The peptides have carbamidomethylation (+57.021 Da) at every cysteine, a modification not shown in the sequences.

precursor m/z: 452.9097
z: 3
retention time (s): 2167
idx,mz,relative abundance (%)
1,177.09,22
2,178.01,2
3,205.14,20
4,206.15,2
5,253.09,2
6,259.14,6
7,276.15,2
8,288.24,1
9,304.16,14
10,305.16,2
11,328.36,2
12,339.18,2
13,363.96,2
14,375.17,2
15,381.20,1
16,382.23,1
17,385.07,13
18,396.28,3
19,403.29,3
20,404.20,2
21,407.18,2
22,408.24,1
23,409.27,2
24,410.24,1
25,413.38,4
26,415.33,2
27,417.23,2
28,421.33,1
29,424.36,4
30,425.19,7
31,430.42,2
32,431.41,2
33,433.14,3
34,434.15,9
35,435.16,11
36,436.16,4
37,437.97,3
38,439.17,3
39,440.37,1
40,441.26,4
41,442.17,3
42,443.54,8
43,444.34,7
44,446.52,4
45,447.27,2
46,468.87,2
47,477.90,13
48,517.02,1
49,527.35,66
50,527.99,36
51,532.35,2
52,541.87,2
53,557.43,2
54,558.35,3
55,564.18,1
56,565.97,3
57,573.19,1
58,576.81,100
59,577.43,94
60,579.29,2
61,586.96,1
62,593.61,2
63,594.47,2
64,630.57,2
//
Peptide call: GFVVEVAHLEEK, 99%
Chemical formula: C62H97N15O19 | Calculated mass: 1355.7085 Da | Mass error: -0.9 ppm | Intensity explained: 49% | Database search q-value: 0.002 | Residues the ladder does not order: V6-K12
Explained peaks: y10²⁺ at 576.81, y9²⁺ at 527.35, a2 at 177.09, b2 at 205.14, b3 at 304.16, y8²⁺ at 477.90, y10³⁺ or b4-H2O at 385.07, y11³⁺ at 434.15, y7²⁺ at 413.38, b4 at 403.29

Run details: The sample: run type: standard; material: synthetic tryptic peptide pool. Spectra from Orbitrap Fusion ETD, fragmentation method CID. Low-resolution MS/MS; allow 0.5 m/z on fragment masses. Source: synthetic peptides.